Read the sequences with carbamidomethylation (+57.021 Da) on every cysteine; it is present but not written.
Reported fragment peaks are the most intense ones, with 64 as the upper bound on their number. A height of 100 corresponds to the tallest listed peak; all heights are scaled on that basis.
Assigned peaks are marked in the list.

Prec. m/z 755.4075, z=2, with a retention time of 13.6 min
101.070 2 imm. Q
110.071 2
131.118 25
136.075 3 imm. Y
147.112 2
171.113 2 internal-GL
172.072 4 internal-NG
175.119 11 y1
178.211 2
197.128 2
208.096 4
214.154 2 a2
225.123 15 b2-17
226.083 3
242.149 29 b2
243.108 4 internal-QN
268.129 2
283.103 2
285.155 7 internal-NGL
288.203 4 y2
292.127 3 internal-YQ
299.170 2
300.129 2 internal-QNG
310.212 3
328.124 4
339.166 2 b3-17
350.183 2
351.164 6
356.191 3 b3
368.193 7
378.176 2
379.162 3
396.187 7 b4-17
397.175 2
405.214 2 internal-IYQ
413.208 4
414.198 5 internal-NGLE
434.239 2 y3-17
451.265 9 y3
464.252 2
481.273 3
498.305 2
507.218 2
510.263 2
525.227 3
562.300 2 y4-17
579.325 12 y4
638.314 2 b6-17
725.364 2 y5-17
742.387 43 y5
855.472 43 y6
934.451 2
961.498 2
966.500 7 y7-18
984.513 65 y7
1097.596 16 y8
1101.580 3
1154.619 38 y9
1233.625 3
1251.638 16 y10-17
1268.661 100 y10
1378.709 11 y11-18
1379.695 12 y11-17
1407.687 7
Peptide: LQNGLEIYQYLR
Confidence: 0.99
Not ruled out: -
Chemical formula: C69H108N18O20
Bond coverage: 10 of 11

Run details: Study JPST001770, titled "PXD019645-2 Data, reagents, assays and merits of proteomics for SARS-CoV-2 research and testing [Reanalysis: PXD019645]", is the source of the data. Protease used: trypsin. The instrument was Orbitrap Fusion Lumos.